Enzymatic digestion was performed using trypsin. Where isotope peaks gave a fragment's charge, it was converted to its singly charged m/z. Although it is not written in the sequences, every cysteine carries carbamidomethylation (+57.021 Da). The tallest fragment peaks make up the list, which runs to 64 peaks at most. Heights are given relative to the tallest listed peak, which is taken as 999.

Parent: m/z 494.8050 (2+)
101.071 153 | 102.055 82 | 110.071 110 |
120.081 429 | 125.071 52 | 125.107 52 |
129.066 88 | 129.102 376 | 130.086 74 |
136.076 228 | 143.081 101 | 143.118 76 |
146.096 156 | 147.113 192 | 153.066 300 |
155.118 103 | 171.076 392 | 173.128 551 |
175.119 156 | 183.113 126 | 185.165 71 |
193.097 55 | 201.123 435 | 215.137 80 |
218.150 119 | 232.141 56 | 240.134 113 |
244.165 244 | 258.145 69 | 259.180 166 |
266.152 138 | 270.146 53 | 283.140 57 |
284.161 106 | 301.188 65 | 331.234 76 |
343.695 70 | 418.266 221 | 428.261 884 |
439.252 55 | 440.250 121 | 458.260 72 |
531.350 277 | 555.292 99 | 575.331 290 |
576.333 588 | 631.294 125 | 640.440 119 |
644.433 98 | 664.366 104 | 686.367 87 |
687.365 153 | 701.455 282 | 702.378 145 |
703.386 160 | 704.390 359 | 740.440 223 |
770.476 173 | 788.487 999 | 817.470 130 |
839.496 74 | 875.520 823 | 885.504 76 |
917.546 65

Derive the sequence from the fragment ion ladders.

Precursor m/z = 494.8050, charge = 2+, neutral mass = 987.595 Da.

y series (read from the C-terminus; start 19.018, water plus a proton):
y1 147.113: +128.095 = K
y2 218.150: +71.037 = A
y3 331.234: +113.084 = L/I
y4 418.266: +87.032 = S
y5 531.350: +113.084 = L/I
y6 644.433: +113.083 = L/I
y7 701.455: +57.022 = G
y8 788.487: +87.032 = S
y9 875.520: +87.033 = S
Gap from the last y ion to MH+: 113.08 = L/I

b series, N-terminal residue first, counted from a proton (1.007):
b2 201.123: +200.116 = a gap (could be L/I + S, or T + V, in either order)
b 458.260: +257.137 = a gap (could be E + K, or R + T, in either order)

Peptide match LSSGLLSIAK; calc. mass 987.596 Da. The steps do not tell L from I, so the letters chosen there are not shown by the ladders.

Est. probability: 99%
Ion assignments:
* 788.487 = y8+
* 875.520 = y9+
* 173.128 = a2+
* 201.123 = b2+
* 129.102 = y1-H2O+
* 701.455 = y7+
* 531.350 = y5+
* 418.266 = y4+
* 147.113 = y1+
* 770.476 = y8-H2O+
* 183.113 = b2-H2O+
* 440.250 = b5-H2O+
* 218.150 = y2+
* 240.134 = int(SGL-H2O)
* 644.433 = y6+
* 331.234 = y3+
* 130.086 = y1-NH3+
* 458.260 = b5+
* 258.145 = int(SGL)
* 270.146 = b3-H2O+